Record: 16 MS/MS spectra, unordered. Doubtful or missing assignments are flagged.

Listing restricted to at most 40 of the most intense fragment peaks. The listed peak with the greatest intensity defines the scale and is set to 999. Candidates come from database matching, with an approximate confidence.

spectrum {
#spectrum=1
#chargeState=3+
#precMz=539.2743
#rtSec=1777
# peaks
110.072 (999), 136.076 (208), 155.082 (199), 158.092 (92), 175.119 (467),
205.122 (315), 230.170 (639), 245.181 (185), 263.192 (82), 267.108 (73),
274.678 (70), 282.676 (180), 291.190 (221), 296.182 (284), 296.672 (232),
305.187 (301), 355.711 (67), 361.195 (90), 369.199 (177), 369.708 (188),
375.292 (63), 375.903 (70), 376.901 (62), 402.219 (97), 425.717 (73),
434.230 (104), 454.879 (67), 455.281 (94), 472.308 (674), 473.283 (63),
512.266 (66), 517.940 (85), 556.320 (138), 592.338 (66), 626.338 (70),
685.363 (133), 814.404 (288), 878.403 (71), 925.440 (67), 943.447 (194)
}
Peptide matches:
  K[TMT6plex]NHEEEM[Oxidation]NALR | 0.55
  [TMT6plex]-KNHEEEM[Oxidation]NALR | 0.10
  something unlisted | 0.35
Localization is not certain.
Annotated peaks (top candidate): 175.12 = y1+; 473.28 = y4+; 878.40 = y7+; 472.31 = b2+; 305.19 = b3++; 369.71 = b4++; 434.23 = b5++; 158.09 = y1-NH3+; 556.32 = y5-CH4SO+; 685.36 = y6-CH4SO+; 814.40 = y7-CH4SO+; 943.45 = y8-CH4SO+; 455.28 = b2-NH3+; 592.34 = b3-NH3+; 296.18 = b3-H2O++; 296.67 = b3-NH3++; 361.20 = b4-NH3++; 425.72 = b5-NH3++; 517.94 = prec-CH4SO+++; 267.11 = int HE; 110.07 = Imm-H; 230.17 = intact tag

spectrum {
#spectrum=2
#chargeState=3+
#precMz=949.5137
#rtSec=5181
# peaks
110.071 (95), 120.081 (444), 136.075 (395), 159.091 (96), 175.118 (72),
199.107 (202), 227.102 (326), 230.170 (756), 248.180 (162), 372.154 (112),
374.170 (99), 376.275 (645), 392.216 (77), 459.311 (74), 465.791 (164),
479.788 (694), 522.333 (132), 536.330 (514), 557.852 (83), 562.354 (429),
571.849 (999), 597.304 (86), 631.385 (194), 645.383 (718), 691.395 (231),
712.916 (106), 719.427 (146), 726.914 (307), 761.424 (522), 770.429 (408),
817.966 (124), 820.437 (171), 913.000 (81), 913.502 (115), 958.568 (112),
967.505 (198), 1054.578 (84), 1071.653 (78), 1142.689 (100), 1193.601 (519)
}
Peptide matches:
  [TMT6plex]-NK[TMT6plex]QEIAFYSLPEFEEWK[TMT6plex] at M+1 | 0.99
Calculated monoisotopic mass: 2844.5307 Da | Bonds covered: 12 of 16 | Protein match: DNA topoisomerase 2-alpha (Top2a, Q01320)
Annotated peaks: 376.28 = y1+; 562.35 = y2+; 691.40 = y3+; 820.44 = y4+; 967.51 = y5+; 1193.60 = y7+; 597.30 = y7++; 958.57 = b4+; 479.79 = b4++; 1071.65 = b5+; 536.33 = b5++; 1142.69 = b6+; 571.85 = b6++; 645.38 = b7++; 726.91 = b8++; 770.43 = b9++; 761.42 = b9-H2O++; 817.97 = b10-H2O++; 199.11 = int PE-CO; 227.10 = int PE; 374.17 = int PEF; 120.08 = Imm-F; 136.08 = Imm-Y; 159.09 = Imm-W; 230.17 = intact tag

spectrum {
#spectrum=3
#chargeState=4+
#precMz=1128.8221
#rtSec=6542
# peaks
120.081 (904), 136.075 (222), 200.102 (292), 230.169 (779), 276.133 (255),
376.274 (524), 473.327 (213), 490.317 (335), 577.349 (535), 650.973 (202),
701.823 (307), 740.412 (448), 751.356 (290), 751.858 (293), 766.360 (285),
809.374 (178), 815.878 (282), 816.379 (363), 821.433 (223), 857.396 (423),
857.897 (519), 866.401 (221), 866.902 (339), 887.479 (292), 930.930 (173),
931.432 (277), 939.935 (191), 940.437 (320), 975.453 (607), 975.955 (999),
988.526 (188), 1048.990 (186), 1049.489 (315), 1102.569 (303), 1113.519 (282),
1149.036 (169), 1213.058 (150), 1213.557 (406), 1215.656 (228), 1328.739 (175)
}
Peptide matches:
  [TMT6plex]-PEEVHHGEEEVETFAFQAEIAQLMSLIINTFYSNK[TMT6plex] at M+3 | 0.85
  [TMT6plex]-PEEVHHGEEEVETFAFQ[Deamidated]AEIAQLMSLIINTFYSNK[TMT6plex] at M+2 | 0.10
The extra dalton could be deamidation or an isotope peak.
Calculated monoisotopic mass: 4508.2616 Da | Bonds covered: 18 of 34 | Protein match: Heat shock protein HSP 90-beta (Hsp90ab1, P11499)
Annotated peaks (top candidate): 376.27 = y1+; 490.32 = y2+; 577.35 = y3+; 740.41 = y4+; 887.48 = y5+; 988.53 = y6+; 1102.57 = y7+; 1215.66 = y8+; 1328.74 = y9+; 821.43 = b5+; 701.82 = b10++; 751.36 = b11++; 815.88 = b12++; 866.40 = b13++; 939.94 = b14++; 975.45 = b15++; 1048.99 = b16++; 1213.06 = b19++; 857.40 = b13-H2O++; 930.93 = b14-H2O++; 200.10 = int QA; 276.13 = int FQ; 120.08 = Imm-F; 136.08 = Imm-Y; 230.17 = intact tag; 751.86 = b11++ M+1; 816.38 = b12++ M+1; 857.90 = b13-H2O++ M+1; 866.90 = b13++ M+1; 931.43 = b14-H2O++ M+1; 940.44 = b14++ M+1; 975.96 = b15++ M+1; 1049.49 = b16++ M+1; 1213.56 = b19++ M+1

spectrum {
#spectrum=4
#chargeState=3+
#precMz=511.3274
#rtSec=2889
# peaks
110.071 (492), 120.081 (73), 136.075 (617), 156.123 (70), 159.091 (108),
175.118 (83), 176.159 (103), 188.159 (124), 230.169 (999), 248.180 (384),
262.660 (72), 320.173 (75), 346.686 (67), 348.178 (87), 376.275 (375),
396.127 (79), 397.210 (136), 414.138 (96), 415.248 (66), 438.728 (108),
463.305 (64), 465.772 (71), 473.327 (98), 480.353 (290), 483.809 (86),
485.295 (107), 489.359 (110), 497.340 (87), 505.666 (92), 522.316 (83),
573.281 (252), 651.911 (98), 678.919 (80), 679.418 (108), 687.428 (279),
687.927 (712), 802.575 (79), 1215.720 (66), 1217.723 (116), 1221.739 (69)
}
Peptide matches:
  [TMT6plex]-GGNN[Deamidated]K[TMT6plex]LIK[TMT6plex] | 0.75
  [TMT6plex]-GGN[Deamidated]NK[TMT6plex]LIK[TMT6plex] | 0.20
Localization is not certain.
Annotated peaks (top candidate): 376.28 = y1+; 489.36 = y2+; 480.35 = y4++; 573.28 = b4+; 465.77 = b5++; 522.32 = b6++; 230.17 = intact tag

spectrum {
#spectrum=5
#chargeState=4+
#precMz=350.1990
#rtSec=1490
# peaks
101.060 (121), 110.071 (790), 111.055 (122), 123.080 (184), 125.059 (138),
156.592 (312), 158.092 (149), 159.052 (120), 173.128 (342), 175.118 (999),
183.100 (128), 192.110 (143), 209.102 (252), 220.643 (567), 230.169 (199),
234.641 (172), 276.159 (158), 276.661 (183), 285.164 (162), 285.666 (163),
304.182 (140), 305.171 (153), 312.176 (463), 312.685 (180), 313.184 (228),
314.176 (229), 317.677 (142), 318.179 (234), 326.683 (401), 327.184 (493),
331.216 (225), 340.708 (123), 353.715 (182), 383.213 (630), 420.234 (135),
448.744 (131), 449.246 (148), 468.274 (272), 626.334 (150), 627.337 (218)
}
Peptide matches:
  [TMT6plex]-THTTVSGVAHR at M+3 | 0.99
Calculated monoisotopic mass: 1393.7629 Da | Bonds covered: 7 of 10 | Protein match: Propionyl-CoA carboxylase beta chain, mitochondrial (Pccb, Q99MN9)
Annotated peaks: 175.12 = y1+; 312.18 = y2+; 156.59 = y2++; 383.21 = y3+; 192.11 = y3++; 626.33 = y6+; 331.22 = b1+; 468.27 = b2+; 234.64 = b2++; 285.16 = b3++; 158.09 = y1-NH3+; 326.68 = b4-H2O++; 209.10 = int AH; 110.07 = Imm-H; 230.17 = intact tag; 285.67 = b3++ M+1; 327.18 = b4-H2O++ M+1; 627.34 = y6+ M+1

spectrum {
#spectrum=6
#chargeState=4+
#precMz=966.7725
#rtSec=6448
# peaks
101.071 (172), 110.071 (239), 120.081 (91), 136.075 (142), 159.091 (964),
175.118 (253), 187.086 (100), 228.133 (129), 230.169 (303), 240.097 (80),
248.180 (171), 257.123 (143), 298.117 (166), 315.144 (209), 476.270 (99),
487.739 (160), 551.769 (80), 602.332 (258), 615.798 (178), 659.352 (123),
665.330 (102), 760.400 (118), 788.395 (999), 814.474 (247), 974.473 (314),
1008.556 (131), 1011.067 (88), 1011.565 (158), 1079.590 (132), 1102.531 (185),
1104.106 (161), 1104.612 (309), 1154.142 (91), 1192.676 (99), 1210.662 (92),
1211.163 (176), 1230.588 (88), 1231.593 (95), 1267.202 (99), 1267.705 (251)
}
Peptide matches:
  [TMT6plex]-GLSDGEWQQVLNVWGK[TMT6plex]VEADIAGHGQEVLIR at M+2 | 0.99
Calculated monoisotopic mass: 3861.0579 Da | Bonds covered: 16 of 30 | Protein match: Myoglobin (MB, P68082)
Annotated peaks: 175.12 = y1+; 814.47 = y7+; 476.27 = y8++; 1008.56 = y9+; 1079.59 = y10+; 1192.68 = y11+; 1011.07 = y17++; 1104.11 = y18++; 1210.66 = y20++; 1267.20 = y21++; 602.33 = b4+; 659.35 = b5+; 788.40 = b6+; 974.47 = b7+; 1102.53 = b8+; 1230.59 = b9+; 760.40 = a6+; 228.13 = int QV; 257.12 = int QQ; 315.14 = int WQ; 101.07 = Imm-Q; 110.07 = Imm-H; 159.09 = Imm-W; 230.17 = intact tag; 1011.57 = y17++ M+1; 1104.61 = y18++ M+1; 1211.16 = y20++ M+1; 1231.59 = b9+ M+1; 1267.71 = y21++ M+1

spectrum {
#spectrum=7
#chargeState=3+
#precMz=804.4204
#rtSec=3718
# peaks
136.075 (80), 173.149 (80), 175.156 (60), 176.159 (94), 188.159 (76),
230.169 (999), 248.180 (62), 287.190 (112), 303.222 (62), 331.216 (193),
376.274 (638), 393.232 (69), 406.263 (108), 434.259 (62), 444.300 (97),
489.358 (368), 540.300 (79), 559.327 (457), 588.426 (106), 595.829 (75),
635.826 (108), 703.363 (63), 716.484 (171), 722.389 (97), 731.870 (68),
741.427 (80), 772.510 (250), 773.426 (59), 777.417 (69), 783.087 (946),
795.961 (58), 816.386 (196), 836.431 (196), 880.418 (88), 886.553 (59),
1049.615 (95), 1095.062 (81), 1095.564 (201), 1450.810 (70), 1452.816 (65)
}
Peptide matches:
  [TMT6plex]-GFSGGM[Dioxidation]K[TMT6plex]DM[Oxidation]YDQVLK[TMT6plex] | 0.85
  something unlisted | 0.15
Calculated monoisotopic mass: 2410.2481 Da | Precursor error: -3.6 ppm | Bonds covered: 7 of 14 | Protein match: Acetyl-CoA carboxylase 1 (Acaca, Q5SWU9)
Annotated peaks: 376.27 = y1+; 489.36 = y2+; 588.43 = y3+; 716.48 = y4+; 287.19 = b1+; 434.26 = b2+; 635.83 = b8++; 406.26 = a2+; 783.09 = prec-CH4SO+++; 136.08 = Imm-Y; 230.17 = intact tag

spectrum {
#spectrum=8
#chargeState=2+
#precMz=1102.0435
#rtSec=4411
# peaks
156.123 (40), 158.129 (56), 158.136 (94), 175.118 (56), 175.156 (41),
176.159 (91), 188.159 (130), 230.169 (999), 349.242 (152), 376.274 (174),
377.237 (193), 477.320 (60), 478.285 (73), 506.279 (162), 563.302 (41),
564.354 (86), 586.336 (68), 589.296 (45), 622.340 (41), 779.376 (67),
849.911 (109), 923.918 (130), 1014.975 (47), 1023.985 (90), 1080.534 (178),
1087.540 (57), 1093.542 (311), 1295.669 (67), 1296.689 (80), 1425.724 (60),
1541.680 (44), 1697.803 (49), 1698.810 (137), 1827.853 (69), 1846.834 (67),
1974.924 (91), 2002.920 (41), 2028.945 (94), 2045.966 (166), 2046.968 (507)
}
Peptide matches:
  [TMT6plex]-FEGSEESFTFQVSTK[TMT6plex], carrying a sodium ion in place of a proton (+21.982 Da) at an undetermined site | 0.90
Annotated peaks: 376.27 = y1+; 477.32 = y2+; 564.35 = y3+; 1697.80 = y13+; 377.24 = b1+; 506.28 = b2+; 563.30 = b3+; 779.38 = b5+; 349.24 = a1+; 478.29 = a2+; 1093.54 = prec-NH3++; 230.17 = intact tag

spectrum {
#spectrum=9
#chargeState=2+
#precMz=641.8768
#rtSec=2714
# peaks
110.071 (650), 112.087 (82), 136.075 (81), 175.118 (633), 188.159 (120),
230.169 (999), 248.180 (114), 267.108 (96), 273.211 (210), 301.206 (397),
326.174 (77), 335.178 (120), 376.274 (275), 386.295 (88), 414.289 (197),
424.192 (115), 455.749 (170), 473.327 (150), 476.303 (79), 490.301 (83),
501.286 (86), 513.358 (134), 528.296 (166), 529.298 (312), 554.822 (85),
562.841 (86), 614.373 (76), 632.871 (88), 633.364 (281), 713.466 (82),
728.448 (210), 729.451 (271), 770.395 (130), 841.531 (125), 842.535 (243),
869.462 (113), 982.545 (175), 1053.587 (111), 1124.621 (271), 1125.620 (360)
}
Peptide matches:
  [TMT6plex]-ALVSQLHER at M+1 | 0.99
Calculated monoisotopic mass: 1280.7404 Da | Bonds covered: 6 of 8 | Protein match: Methylcrotonoyl-CoA carboxylase beta chain, mitochondrial (Mccc2, Q3ULD5)
Annotated peaks: 175.12 = y1+; 301.21 = b1+; 414.29 = b2+; 513.36 = b3+; 728.45 = b5+; 841.53 = b6+; 424.19 = y3-NH3+; 273.21 = a1+; 386.30 = a2+; 110.07 = Imm-H; 112.09 = Imm-R-NH3; 230.17 = intact tag; 729.45 = b5+ M+1; 842.54 = b6+ M+1

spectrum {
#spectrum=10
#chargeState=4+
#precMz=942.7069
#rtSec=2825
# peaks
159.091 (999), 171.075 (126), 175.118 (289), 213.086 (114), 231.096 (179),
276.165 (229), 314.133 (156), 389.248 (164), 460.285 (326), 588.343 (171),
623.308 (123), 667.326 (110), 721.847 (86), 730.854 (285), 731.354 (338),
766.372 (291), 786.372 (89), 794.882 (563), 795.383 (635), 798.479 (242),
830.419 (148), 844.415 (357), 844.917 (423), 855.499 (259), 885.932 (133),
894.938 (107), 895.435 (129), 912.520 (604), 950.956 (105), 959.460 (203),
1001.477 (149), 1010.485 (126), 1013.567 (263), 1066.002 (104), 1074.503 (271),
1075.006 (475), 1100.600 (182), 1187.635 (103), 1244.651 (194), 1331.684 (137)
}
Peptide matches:
  [TMT6plex]-RTEHNQSYSQAGVTETEWTSGSSTGGPLQALTR at M+2 | 0.99
Calculated monoisotopic mass: 3764.8193 Da | Bonds covered: 21 of 32 | Protein match: Lamina-associated polypeptide 2, isoforms beta/delta/epsilon/gamma (Tmpo, Q61029)
Annotated peaks: 175.12 = y1+; 276.17 = y2+; 389.25 = y3+; 460.29 = y4+; 588.34 = y5+; 798.48 = y7+; 855.50 = y8+; 912.52 = y9+; 1013.57 = y10+; 1100.60 = y11+; 1187.64 = y12+; 1244.65 = y13+; 1331.68 = y14+; 623.31 = b8++; 730.85 = b10++; 766.37 = b11++; 794.88 = b12++; 844.42 = b13++; 894.94 = b14++; 959.46 = b15++; 1074.50 = b17++; 721.85 = b10-H2O++; 786.37 = b12-NH3++; 885.93 = b14-H2O++; 1001.48 = b16-NH3++; 213.09 = int TE-H2O; 231.10 = int TE; 159.09 = Imm-W; 731.35 = b10++ M+1; 795.38 = b12++ M+1; 844.92 = b13++ M+1; 895.44 = b14++ M+1; 1075.01 = b17++ M+1

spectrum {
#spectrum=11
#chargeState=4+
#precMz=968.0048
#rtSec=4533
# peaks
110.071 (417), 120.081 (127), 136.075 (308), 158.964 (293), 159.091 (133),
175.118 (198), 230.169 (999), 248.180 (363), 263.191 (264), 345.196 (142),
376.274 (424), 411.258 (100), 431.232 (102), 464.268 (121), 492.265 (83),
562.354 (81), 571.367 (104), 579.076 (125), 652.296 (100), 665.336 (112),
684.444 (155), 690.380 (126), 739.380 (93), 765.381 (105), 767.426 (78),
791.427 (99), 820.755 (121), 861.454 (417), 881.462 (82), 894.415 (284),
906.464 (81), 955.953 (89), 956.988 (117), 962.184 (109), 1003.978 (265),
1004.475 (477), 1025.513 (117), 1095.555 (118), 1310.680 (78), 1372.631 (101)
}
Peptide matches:
  [TMT6plex]-ELVLHYQHTSLVQHN[Deamidated]DSLNVTLAYPVYAQQR at M+2 | 0.30
  [TMT6plex]-ELVLHYQHTSLVQHNDSLN[Deamidated]VTLAYPVYAQQR at M+2 | 0.25
  [TMT6plex]-ELVLHYQHTSLVQHNDSLNVTLAYPVYAQQR at M+3 | 0.20
  [TMT6plex]-ELVLHYQ[Deamidated]HTSLVQHNDSLNVTLAYPVYAQQR at M+2 | 0.05
  something unlisted | 0.20
The extra dalton could be deamidation or an isotope peak.
Annotated peaks (top candidate): 175.12 = y1+; 431.23 = y3+; 665.34 = y5+; 861.45 = y7+; 1095.56 = y9+; 571.37 = b3+; 684.44 = b4+; 411.26 = b5++; 767.43 = b11-NH3++; 110.07 = Imm-H; 136.08 = Imm-Y; 230.17 = intact tag

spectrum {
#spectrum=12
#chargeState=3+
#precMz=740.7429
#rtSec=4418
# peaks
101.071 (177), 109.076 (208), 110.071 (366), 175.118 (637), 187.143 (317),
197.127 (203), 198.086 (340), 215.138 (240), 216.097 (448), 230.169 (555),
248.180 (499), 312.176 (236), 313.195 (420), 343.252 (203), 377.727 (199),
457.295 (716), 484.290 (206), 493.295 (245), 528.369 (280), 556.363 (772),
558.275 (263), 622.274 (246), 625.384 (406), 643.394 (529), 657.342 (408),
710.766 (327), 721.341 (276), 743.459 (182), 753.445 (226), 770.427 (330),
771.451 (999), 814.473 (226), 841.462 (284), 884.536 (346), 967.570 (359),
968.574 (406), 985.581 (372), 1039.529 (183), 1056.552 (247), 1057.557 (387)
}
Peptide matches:
  [TMT6plex]-LNVSQLTINTAIVYM[Oxidation]HR at M+2 | 0.98
Calculated monoisotopic mass: 2217.2143 Da | Bonds covered: 11 of 16
Annotated peaks: 175.12 = y1+; 312.18 = y2+; 622.27 = y4+; 721.34 = y5+; 343.25 = b1+; 457.30 = b2+; 556.36 = b3+; 643.39 = b4+; 771.45 = b5+; 884.54 = b6+; 985.58 = b7+; 558.28 = y4-CH4SO+; 657.34 = y5-CH4SO+; 770.43 = y6-CH4SO+; 841.46 = y7-CH4SO+; 1056.55 = y9-CH4SO+; 625.38 = b4-H2O+; 753.45 = b5-H2O+; 967.57 = b7-H2O+; 528.37 = a3+; 743.46 = a5+; 187.14 = int LT-CO; 197.13 = int LT-H2O; 198.09 = int SQ-H2O; 215.14 = int LT; 216.10 = int SQ; 101.07 = Imm-Q; 110.07 = Imm-H; 230.17 = intact tag; 968.57 = b7-H2O+ M+1; 1057.56 = y9-CH4SO+ M+1

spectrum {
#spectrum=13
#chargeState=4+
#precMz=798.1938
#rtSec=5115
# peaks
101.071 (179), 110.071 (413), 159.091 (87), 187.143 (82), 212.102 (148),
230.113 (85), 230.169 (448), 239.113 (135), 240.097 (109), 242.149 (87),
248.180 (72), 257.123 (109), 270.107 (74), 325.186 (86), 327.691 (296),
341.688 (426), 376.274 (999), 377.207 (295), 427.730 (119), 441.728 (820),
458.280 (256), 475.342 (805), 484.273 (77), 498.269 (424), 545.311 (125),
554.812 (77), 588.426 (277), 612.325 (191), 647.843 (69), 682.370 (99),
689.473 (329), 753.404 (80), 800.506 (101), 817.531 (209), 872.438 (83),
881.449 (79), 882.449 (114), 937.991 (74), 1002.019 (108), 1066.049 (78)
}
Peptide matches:
  [TMT6plex]-LDSHAELLDATQHTLQQQIQTLVK[TMT6plex] at M+1 | 0.95
Calculated monoisotopic mass: 3187.7607 Da | Bonds covered: 18 of 23 | Protein match: Arf-GAP with coiled-coil, ANK repeat and PH domain-containing protein 1 (Acap1, Q8K2H4)
Annotated peaks: 376.27 = y1+; 475.34 = y2+; 588.43 = y3+; 689.47 = y4+; 817.53 = y5+; 458.28 = b2+; 545.31 = b3+; 682.37 = b4+; 341.69 = b4++; 753.40 = b5+; 377.21 = b5++; 882.45 = b6+; 441.73 = b6++; 498.27 = b7++; 554.81 = b8++; 612.33 = b9++; 647.84 = b10++; 881.45 = b14++; 937.99 = b15++; 1002.02 = b16++; 1066.05 = b17++; 800.51 = y5-NH3+; 872.44 = b14-H2O++; 212.10 = int TQ-H2O; 230.11 = int TQ; 239.11 = int HT; 242.15 = int LQ; 257.12 = int QQ; 101.07 = Imm-Q; 110.07 = Imm-H; 230.17 = intact tag

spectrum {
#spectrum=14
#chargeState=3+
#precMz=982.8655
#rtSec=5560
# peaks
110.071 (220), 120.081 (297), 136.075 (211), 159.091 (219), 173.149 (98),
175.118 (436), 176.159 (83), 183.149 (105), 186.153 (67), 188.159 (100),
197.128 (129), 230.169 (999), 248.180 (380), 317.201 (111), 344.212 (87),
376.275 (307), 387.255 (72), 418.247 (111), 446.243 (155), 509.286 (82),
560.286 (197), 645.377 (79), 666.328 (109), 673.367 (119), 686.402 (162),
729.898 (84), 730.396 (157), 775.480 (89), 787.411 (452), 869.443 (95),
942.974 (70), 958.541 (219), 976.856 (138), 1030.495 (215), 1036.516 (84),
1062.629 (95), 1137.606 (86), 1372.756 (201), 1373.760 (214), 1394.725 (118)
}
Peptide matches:
  [TMT6plex]-SENLGQGDK[TMT6plex]ADYFSTVAAVVFLR at M+1 | 0.99
Calculated monoisotopic mass: 2944.5700 Da | Bonds covered: 12 of 22 | Protein match: Replication protein A 70 kDa DNA-binding subunit (Rpa1, Q8VEE4)
Annotated peaks: 175.12 = y1+; 775.48 = y7+; 1062.63 = y10+; 1372.76 = y12+; 958.54 = y15++; 317.20 = b1+; 446.24 = b2+; 560.29 = b3+; 673.37 = b4+; 730.40 = b5+; 1030.50 = b8+; 729.90 = b10++; 787.41 = b11++; 1036.52 = b15++; 344.21 = y6-NH3++; 418.25 = a2+; 645.38 = a4+; 976.86 = prec-NH3+++; 120.08 = Imm-F; 136.08 = Imm-Y; 230.17 = intact tag; 1373.76 = y12+ M+1

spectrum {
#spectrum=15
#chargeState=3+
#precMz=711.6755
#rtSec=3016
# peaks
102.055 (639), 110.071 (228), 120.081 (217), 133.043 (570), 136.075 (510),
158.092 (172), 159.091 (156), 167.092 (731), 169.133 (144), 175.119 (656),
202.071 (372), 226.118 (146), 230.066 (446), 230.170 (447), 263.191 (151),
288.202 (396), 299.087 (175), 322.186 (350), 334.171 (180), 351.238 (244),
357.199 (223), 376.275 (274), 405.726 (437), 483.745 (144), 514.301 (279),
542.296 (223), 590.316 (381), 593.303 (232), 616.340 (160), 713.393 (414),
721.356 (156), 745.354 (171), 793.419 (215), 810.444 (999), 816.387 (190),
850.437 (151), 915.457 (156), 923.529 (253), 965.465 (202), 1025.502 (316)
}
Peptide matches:
  [TMT6plex]-VM[Oxidation]NMEESTN[Deamidated]GSLAAEFR at M+1 | 0.50
  [TMT6plex]-VM[Oxidation]NMEESTNGSLAAEFR at M+2 | 0.40
The extra dalton could be deamidation or an isotope peak.
Protein match: Signal transducer and activator of transcription (Stat1, A0A087WSP5)
Annotated peaks (top candidate): 175.12 = y1+; 322.19 = y2+; 226.12 = y3++; 593.30 = y5+; 793.42 = y7+; 850.44 = y8+; 965.47 = y9+; 590.32 = b3+; 721.36 = b4+; 158.09 = y1-NH3+; 102.06 = Imm-E; 120.08 = Imm-F; 230.17 = intact tag

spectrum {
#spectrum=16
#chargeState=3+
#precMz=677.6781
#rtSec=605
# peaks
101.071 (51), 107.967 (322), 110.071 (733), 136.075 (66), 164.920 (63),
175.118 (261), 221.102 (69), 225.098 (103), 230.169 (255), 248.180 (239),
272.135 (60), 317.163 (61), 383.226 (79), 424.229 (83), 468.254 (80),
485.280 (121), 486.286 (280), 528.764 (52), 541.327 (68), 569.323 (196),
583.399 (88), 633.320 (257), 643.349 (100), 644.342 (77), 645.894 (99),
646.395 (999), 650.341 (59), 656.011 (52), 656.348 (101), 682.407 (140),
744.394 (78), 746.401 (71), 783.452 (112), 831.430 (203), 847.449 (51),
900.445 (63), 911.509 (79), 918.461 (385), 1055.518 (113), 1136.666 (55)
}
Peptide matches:
  [TMT6plex]-AGAGM[Oxidation]ITQHSSTASPVNR at M+1 | 0.98
Calculated monoisotopic mass: 2029.0214 Da | Bonds covered: 11 of 17 | Protein match: SAFB-like transcription modulator (Sltm, Q8CH25)
Annotated peaks: 175.12 = y1+; 485.28 = y4+; 643.35 = y6+; 744.39 = y7+; 831.43 = y8+; 918.46 = y9+; 1055.52 = y10+; 486.29 = b4+; 633.32 = b5+; 746.40 = b6+; 847.45 = b7+; 272.14 = y2-NH3+; 468.25 = y4-NH3+; 900.45 = y9-H2O+; 569.32 = b5-CH4SO+; 682.41 = b6-CH4SO+; 783.45 = b7-CH4SO+; 911.51 = b8-CH4SO+; 656.01 = prec-CH4SO+++; 225.10 = int HS; 101.07 = Imm-Q; 110.07 = Imm-H; 230.17 = intact tag; 656.35 = prec-CH4SO+++ M+1

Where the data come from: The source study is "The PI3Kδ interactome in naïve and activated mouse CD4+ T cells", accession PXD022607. Organism(s): Mus musculus. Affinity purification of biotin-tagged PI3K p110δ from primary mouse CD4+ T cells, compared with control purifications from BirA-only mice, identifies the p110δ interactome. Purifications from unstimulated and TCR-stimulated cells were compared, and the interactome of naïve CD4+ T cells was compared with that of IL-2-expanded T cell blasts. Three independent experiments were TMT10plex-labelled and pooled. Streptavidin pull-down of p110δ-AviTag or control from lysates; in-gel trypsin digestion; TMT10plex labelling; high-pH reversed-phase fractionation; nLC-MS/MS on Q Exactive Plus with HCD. Digestion: trypsin. Recorded with HCD fragmentation (instrument: Q Exactive Plus).